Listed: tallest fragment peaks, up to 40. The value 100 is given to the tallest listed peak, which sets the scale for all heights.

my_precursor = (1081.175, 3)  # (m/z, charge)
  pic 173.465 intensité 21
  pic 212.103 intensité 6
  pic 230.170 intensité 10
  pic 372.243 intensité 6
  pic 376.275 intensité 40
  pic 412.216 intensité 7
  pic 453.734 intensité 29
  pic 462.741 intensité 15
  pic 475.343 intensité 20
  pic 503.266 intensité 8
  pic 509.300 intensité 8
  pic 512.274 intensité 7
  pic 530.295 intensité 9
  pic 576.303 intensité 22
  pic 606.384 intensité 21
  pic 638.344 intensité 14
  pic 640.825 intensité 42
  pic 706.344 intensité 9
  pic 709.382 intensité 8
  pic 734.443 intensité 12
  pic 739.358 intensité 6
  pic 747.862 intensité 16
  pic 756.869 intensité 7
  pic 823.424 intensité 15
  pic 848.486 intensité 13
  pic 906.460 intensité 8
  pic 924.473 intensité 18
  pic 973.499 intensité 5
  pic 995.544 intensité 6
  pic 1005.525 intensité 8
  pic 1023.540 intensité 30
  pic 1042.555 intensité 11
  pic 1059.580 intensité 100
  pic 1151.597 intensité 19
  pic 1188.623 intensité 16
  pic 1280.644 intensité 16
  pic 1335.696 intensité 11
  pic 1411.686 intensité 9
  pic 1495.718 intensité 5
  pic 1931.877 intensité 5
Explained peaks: y1+ (376.28) | y2+ (475.34) | y3+ (606.38) | y4+ (734.44) | y5+ (848.49) | y7+ (1059.58) | y7++ (530.30) | y8+ (1188.62) | y9+ (1335.70) | y10+ (1495.72) | b2+ (372.24) | b3+ (509.30) | b4+ (638.34) | b5+ (709.38) | b6+ (823.42) | b6++ (412.22) | b7+ (924.47) | b7++ (462.74) | b8+ (1023.54) | b8++ (512.27) | b9+ (1151.60) | b9++ (576.30) | b10+ (1280.64) | b10++ (640.83) | b11+ (1411.69) | b11++ (706.34) | b12++ (756.87) | y7-NH3+ (1042.56) | y10-H2O++ (739.36) | b7-H2O+ (906.46) | b7-H2O++ (453.73) | b8-H2O+ (1005.53) | b8-H2O++ (503.27) | b12-H2O++ (747.86) | a8+ (995.54) | internal PN (212.10) | whole tag (230.17)
Call: [+229.1629]-AAHEANTVQEMTM[+15.9949]SC[+57.0215]FEPNNQMVK[+229.1629]
ID confidence: 99%
PTMs: a TMT 6/10/11-plex tag on the N-terminus, oxidation on M13, carbamidomethylation on C15 and a TMT 6/10/11-plex tag on K24
Calculated mass: 3240.5078 Da
Matched intensity: 95%
Source protein: Tubulin alpha chain (CTHT_0015250, G0S1Y1)
Position in protein: 281-304
Protein's organism: Chaetomium thermophilum
Measured neutral mass: 3240.503 Da
Residues whose order the peaks leave open: A1-A2, M13-S14, P18-N19

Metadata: The sample was obtained from Thermochaetoides thermophila. Conditions of this sample: strain: CGMCC 3.17990; material: mycelium; medium: CCM medium; time: 3 days growth; temperature: 30, 50 and 55 °C mixed in one TMT set; fraction: 15. Enzyme used for proteolysis: trypsin. Recorded with HCD fragmentation (instrument: Q Exactive Plus).